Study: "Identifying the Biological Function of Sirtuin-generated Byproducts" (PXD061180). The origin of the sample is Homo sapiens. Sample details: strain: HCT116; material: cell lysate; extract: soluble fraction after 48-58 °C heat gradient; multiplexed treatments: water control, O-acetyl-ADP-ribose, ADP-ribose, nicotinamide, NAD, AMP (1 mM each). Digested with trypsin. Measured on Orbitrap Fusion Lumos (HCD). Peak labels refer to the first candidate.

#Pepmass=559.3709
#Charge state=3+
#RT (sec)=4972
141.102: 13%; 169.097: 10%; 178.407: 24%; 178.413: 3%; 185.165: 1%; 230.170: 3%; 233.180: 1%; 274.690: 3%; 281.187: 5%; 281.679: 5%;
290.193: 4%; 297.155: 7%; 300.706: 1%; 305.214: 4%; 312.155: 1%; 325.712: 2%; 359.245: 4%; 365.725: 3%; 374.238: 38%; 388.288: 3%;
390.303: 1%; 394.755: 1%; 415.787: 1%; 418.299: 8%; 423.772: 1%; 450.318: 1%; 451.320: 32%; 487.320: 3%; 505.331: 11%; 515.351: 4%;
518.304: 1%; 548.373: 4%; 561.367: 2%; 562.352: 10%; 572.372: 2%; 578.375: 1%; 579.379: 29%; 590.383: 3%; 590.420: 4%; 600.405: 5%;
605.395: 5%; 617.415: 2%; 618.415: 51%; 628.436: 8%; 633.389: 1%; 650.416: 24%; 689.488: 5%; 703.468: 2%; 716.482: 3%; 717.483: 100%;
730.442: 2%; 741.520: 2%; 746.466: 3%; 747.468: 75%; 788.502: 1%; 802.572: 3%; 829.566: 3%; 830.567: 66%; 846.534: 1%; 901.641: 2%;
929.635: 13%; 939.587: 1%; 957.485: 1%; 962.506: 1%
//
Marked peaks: 451.32 y1 +K(tmtpro); 579.38 y2 +Q; 290.19 y2^2; 650.42 y3 +A; 325.71 y3^2; 747.47 y4 +P; 374.24 y4^2; 846.53 y5 +V; 423.77 y5^2; 418.30 b1 +(tmtpro)-L; 505.33 b2 +S; 618.42 b3 +L; 717.48 b4 +V; 830.57 b5 +L; 929.64 b6 +V; 561.37 y2-18; 562.35 y2-17; 281.68 y2-17^2; 633.39 y3-17; 730.44 y4-17; 365.73 y4-17^2; 487.32 b2-18; 600.41 b3-18; 390.30 a1; 590.42 a3; 689.49 a4; 802.57 a5; 901.64 a6; 141.10 internal PA-28; 169.10 internal PA; 297.16 internal PAQ; 305.21 cleaved tag
Call: (tmtpro)-LSLVLVPAQK(tmtpro) (0.99)
Modifications: a TMTpro tag on the N-terminus and a TMTpro tag on K10
Precursor mass error: +0.9 ppm
Explained intensity: 84%
Backbone bonds with an ion: 9 of 9
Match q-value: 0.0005
From protein: CUB domain-containing protein 1 (CDCP1, Q9H5V8)
Taxon: Homo sapiens
Order not shown by the fragments: none